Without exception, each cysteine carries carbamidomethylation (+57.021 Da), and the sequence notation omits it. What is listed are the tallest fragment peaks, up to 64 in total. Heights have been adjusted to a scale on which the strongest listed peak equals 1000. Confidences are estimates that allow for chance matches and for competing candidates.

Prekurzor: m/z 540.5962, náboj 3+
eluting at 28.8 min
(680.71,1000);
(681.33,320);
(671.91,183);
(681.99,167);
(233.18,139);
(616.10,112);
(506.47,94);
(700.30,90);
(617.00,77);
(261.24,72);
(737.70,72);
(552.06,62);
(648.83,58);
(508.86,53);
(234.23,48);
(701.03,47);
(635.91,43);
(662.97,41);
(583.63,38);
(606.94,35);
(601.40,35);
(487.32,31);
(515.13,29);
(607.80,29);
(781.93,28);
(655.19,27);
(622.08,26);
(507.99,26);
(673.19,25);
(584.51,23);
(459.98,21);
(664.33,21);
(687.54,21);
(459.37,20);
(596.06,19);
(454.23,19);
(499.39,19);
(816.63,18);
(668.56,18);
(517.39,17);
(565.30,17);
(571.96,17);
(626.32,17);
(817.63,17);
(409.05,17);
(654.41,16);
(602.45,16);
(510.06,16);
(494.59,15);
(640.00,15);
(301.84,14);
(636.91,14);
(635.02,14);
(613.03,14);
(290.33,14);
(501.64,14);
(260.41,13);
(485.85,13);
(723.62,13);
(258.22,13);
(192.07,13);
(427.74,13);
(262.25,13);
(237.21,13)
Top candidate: FIEQSYSSVKEM(+15.99)R
Confidence: moderate, 80%
Labelled peaks: a2 at 233.18 | b2 at 261.24 | y10++ at 616.10 | y11++ at 680.71

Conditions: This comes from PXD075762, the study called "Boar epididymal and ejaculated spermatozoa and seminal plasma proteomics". The sample comes from Sus scrofa domesticus. SDS protein extraction, SDS-PAGE (4-20%) cut into 20 bands, in-gel digestion, C18 zip-tip cleanup; nanoLC (PepMap C18 50 cm, 90 min gradient) on LTQ Orbitrap Velos, positive DDA top-20 CID. Recorded for this sample: strain: Pietrain; material: ejaculated spermatozoa; health: mature fertile; fraction: gel band 3; extract: SDS extraction, SDS-PAGE in-gel tryptic digest. For digestion, trypsin was used. The spectra come from LTQ Orbitrap Velos, and fragmentation was by CID. Fragment m/z values are accurate only to about 0.5.